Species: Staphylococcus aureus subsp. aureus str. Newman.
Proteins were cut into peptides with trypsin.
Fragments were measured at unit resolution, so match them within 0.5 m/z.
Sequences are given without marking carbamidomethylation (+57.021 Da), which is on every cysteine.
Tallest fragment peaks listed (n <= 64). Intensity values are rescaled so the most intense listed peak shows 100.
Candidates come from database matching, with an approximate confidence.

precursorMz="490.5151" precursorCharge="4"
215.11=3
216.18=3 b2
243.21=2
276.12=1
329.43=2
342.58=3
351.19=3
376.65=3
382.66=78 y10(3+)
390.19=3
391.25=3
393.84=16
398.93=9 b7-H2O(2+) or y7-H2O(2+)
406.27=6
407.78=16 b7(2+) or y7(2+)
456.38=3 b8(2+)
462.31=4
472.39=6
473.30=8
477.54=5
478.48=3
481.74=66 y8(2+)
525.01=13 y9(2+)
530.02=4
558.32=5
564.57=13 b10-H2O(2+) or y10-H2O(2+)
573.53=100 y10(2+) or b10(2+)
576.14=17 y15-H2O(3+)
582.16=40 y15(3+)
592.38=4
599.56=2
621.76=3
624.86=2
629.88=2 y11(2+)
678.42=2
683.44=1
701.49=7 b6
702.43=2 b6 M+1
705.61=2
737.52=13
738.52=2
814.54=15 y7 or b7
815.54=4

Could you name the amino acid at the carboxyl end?
Arginine, i.e. R.

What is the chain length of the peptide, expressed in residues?
Peptide length = 17 residues.

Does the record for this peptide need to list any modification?
Negative.

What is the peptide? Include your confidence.
1. SQLRTDLPSFRPGDTLR [confident]

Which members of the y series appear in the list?
y8, y9, y10, y11 and y15.

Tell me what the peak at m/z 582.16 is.
m/z 582.16 is assigned as y15(3+), that is, the last 15 residues (LRTDLPSFRPGDTLR), charge 3+.

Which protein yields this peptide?
Large ribosomal subunit protein bL19 (rplS, A6QGE1), residues 13 to 29.

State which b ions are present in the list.
b2, b6 and b8.